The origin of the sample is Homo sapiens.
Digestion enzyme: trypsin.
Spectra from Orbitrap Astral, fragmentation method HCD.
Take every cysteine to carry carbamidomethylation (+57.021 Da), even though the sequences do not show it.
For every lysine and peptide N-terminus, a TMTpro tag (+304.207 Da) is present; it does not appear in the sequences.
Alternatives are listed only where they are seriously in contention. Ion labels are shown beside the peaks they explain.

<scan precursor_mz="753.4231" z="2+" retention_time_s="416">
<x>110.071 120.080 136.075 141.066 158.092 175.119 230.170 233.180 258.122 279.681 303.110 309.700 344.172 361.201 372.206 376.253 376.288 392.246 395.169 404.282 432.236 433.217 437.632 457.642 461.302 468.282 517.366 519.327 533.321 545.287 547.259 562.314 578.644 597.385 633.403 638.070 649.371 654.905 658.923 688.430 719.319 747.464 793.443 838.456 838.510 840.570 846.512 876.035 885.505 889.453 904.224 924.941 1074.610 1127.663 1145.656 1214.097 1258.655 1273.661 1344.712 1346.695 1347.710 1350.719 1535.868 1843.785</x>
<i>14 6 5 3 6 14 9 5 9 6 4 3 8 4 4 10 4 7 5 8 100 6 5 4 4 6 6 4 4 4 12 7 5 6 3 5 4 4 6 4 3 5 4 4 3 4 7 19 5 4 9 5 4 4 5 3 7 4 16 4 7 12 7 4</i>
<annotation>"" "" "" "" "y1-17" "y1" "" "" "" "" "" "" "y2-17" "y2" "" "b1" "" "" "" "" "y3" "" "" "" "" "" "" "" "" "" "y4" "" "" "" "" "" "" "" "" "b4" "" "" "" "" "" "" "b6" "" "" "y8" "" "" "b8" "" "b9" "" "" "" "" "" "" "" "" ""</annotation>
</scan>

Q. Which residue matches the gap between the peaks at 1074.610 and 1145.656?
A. Peak-to-peak difference 71.046; matches alanine (A), residue mass 71.037.

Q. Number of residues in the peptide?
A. 11 residues long.

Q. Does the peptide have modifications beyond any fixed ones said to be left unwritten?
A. Yes - deamidation on N8.

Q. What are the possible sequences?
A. ALQASALN(deam)AWR, secure, 99%

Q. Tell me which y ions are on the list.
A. y1, y2, y3, y4 and y8.

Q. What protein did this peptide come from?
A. Fructose-bisphosphate aldolase C (ALDOC, P09972), residues 305 to 315.